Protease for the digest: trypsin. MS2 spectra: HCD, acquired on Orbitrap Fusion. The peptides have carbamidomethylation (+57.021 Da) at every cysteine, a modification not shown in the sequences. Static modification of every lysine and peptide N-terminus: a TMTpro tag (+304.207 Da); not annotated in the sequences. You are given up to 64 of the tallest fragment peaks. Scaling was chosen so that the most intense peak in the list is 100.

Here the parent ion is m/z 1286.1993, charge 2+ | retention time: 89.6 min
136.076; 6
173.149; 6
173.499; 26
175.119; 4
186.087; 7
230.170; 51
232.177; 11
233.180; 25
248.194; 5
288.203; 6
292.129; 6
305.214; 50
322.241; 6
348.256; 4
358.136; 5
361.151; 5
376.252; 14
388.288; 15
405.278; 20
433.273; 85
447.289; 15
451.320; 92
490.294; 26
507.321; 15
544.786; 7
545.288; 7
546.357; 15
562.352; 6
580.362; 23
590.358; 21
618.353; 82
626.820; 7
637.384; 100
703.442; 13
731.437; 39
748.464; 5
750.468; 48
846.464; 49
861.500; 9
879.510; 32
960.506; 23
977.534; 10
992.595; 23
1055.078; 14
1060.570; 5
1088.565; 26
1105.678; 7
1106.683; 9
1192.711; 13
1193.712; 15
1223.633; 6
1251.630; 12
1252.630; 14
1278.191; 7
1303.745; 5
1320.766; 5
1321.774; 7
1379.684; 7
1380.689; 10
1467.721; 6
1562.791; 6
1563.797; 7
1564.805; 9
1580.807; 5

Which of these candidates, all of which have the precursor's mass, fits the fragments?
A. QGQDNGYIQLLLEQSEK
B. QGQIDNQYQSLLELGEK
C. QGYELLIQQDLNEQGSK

B. Matches among the b and y ions: 6 for A, 19 for B and 3 for C.

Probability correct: 99%
Ions assigned:
136.076  imm(Y)
186.087  int(GQ)
292.129  int(QY)
305.214  tag ion
358.136  int(DNQ)
405.278  a1
433.273  b1
451.320  y1
490.294  b2
562.352  y2-H2O
580.362  y2
590.358  a3
618.353  b3
637.384  y3
703.442  a4
731.437  b4
750.468  y4
846.464  b5
861.500  y5-H2O
879.510  y5
960.506  b6
977.534  y14++
992.595  y6
1060.570  a7
1088.565  b7
1105.678  y7
1106.683  y7 iso1
1192.711  y8
1193.712  y8 iso1
1223.633  a8
1251.630  b8
1252.630  b8 iso1
1303.745  y9-NH3
1320.766  y9
1321.774  y9 iso1
1379.684  b9
1380.689  b9 iso1